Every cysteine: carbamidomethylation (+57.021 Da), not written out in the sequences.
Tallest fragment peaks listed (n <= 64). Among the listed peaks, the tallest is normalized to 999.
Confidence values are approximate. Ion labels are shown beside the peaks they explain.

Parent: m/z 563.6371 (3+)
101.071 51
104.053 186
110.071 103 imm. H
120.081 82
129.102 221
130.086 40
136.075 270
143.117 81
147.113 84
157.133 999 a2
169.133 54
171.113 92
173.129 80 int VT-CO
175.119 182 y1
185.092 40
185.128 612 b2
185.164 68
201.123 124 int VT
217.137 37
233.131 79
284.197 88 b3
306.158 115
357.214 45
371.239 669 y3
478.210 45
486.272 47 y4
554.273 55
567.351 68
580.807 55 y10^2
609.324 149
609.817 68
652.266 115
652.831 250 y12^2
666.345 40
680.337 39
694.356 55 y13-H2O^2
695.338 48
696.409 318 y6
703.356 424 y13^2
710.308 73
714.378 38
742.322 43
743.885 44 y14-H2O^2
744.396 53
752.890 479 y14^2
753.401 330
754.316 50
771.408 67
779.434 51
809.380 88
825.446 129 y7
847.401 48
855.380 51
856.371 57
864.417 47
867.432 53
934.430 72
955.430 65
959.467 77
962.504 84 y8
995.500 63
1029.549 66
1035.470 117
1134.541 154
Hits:
#1 AIVTSGPTHEPIDPVR - 99%
PTMs: none | Monoisotopic mass: 1687.8893 Da | Mass error: +0.1 ppm | Share of listed intensity explained: 55% | Bonds covered: 10 of 15 | Measured neutral mass: 1687.889 Da
Probable co-eluting peptide: KIDPIM(ox)GYTSSGDMR, 3+, precursor 562.93. Ions: 306.158 = y2, 357.214 = b3, 478.210 = y4, 567.351 = b5, 771.408 = b7

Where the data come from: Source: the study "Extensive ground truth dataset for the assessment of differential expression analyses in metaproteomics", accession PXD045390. The proteins underwent trypsin digestion. Acquisition: HCD on Orbitrap Exploris 480.